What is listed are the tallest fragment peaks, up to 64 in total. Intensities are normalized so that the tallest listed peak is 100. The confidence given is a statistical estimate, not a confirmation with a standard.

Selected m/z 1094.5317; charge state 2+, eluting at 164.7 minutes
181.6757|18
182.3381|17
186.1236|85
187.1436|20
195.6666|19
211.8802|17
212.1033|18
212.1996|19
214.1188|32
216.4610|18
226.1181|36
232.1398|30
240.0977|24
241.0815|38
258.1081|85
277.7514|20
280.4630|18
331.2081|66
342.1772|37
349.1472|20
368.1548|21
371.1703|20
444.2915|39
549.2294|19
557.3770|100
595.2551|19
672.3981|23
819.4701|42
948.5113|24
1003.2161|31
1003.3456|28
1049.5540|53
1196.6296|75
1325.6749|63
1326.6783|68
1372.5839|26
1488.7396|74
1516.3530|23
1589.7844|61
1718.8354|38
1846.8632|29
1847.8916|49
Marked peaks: 232.1398 -> y2, 331.2081 -> y3, 444.2915 -> y4, 557.3770 -> y5, 672.3981 -> y6, 819.4701 -> y7, 948.5113 -> y8, 1049.5540 -> y9, 1196.6296 -> y10, 1325.6749 -> y11, 1488.7396 -> y12, 1589.7844 -> y13, 1846.8632 -> y15, 214.1188 -> b2, 342.1772 -> b3, 186.1236 -> a2, 240.0977 -> QE-H2O internal, 258.1081 -> QE internal, 1326.6783 -> y11 M+1
Peptide candidates:
* NVQEQTYEFTEFDLLVGR: secure, 99%
Modifications: none
Chemical formula: C98H146N24O33
Monoisotopic mass: 2187.0484 Da
Mass error: +0.2 ppm
Cleavages seen: 14 of 17
Taxon: Chlorobaculum tepidum
Precursor neutral mass: 2187.049 Da
Residues the ladder does not order: N1-V2, E4-Q5, G17-R18

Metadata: The sample was taken from Chlorobaculum tepidum TLS. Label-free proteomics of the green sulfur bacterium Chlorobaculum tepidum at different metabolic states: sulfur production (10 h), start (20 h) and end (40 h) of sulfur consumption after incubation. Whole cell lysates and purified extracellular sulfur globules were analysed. Recorded for this sample: material: whole cell lysate; time: 20 hours post incubation. The digesting enzyme was trypsin. For these spectra the fragmentation method was HCD.